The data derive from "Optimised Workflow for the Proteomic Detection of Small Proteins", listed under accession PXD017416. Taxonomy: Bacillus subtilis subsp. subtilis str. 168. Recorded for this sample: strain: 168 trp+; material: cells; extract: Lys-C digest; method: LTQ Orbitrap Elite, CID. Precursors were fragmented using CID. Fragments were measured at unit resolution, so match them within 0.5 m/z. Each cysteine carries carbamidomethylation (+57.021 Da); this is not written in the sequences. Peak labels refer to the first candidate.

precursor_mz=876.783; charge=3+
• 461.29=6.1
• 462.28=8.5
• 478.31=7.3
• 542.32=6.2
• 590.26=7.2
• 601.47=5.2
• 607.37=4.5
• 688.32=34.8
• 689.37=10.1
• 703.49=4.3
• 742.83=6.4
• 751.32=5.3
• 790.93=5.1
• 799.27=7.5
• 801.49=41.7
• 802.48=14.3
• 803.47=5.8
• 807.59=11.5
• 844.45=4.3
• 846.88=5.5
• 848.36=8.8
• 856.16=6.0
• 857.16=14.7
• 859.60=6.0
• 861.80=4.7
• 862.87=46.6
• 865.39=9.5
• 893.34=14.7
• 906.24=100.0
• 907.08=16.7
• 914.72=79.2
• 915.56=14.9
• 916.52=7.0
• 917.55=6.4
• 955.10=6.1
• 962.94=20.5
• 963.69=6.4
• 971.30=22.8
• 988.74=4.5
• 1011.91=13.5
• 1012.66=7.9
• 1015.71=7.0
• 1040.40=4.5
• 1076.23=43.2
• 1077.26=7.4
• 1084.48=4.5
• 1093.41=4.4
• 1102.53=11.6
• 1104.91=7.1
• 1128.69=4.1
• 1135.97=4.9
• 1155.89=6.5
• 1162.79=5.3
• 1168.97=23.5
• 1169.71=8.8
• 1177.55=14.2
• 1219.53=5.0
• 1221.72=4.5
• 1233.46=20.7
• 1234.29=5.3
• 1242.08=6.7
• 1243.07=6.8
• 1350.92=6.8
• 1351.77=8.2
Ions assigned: {"906.24": "y15++ or b14-NH3++", "914.72": "b14++", "1076.23": "y18++", "801.49": "y7+", "688.32": "y6+", "971.30": "b15++", "857.16": "y14++ or b13++", "802.48": "y7+ iso1", "1177.55": "b19++", "1011.91": "y17++", "807.59": "b12++", "689.37": "y6+ iso1", "462.28": "y4+", "478.31": "b3+", "590.26": "b4-NH3+", "1015.71": "y9+", "461.29": "b3-NH3+", "955.10": "y16++", "601.47": "b9++", "607.37": "b4+", "1128.69": "y10+"}
Top hit: (carb)-RYDELPVRELWLVDIPEGEEK, probability 0.85
Mods: carbamylation on the N-terminus; Theoretical neutral mass: 2627.3231 Da; Intensity explained: 54%; Cleavages seen: 10 of 20; From protein: Probable 6-phospho-beta-glucosidase (licH, P46320); Taxon: Bacillus subtilis; Precursor neutral mass: 2627.327 Da; Residues whose order the peaks leave open: R1-D3, P6-E9, L10-W11, V13-D14, P16-E17, G18-E19, E20-K21